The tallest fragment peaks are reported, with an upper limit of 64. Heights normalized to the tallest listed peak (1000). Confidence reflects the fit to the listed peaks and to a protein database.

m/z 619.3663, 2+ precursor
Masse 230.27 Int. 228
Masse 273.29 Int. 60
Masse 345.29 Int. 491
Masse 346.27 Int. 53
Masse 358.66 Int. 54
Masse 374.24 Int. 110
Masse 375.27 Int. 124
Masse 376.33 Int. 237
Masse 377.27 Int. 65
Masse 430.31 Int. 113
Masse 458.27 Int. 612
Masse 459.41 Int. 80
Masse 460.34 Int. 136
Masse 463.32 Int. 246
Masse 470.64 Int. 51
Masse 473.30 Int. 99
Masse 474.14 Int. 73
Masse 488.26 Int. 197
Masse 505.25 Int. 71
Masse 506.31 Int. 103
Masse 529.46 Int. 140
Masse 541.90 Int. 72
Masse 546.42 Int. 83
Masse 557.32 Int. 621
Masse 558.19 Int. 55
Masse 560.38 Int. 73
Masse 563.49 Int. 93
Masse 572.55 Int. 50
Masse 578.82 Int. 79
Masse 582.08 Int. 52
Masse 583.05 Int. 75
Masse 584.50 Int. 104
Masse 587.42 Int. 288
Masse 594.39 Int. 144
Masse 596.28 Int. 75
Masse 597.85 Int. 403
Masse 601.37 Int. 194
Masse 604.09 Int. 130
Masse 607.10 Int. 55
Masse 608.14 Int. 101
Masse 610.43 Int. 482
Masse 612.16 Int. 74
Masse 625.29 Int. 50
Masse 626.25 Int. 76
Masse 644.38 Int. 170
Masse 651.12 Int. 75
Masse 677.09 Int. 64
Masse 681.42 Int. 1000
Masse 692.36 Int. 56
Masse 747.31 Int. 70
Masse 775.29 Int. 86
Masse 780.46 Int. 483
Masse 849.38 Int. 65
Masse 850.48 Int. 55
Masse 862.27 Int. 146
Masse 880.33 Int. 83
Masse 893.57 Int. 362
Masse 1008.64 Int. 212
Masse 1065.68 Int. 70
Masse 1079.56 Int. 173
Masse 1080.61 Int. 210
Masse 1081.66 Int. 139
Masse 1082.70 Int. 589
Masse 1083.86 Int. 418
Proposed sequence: (tmt)-DLVSMSK(tmt) (confidence 99%)
Monoisotopic mass: 1236.7154 Da
Intensity explained: 48%
Bonds covered: 6 of 6
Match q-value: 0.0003
Species: Paratrimastix pyriformis
Observed mass: 1236.718 Da
Interpreted peaks: b(1) 345.29, y(1) 376.33, y(1)+i 377.27, a(2) 430.31, b(2) 458.27, b(2)+i 459.41, y(2) 463.32, a(3) 529.46, b(3) 557.32, b(3)+i 558.19, y(3) 594.39, parent-18^2 610.43, b(4) 644.38, y(4) 681.42, b(5) 775.29, y(5) 780.46, y(6) 893.57

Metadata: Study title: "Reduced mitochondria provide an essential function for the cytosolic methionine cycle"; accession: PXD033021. The specimen is from Paratrimastix pyriformis. Differential centrifugation fractions (9 pellets plus cytosol); SP3 trypsin digestion; TMT10plex labelling; pooled and high-pH reversed-phase fractionated into 8 fractions; nanoLC on 50 cm EASY-Spray column, Orbitrap Fusion SPS-MS3. Sample details: material: cells; tmt channels: differential centrifugation subcellular fractions (LOPIT). The protein sample was treated with trypsin for digestion. Fragmentation: CID; instrument: Orbitrap Fusion. Fragment masses are of low resolution, good to about 0.5 m/z.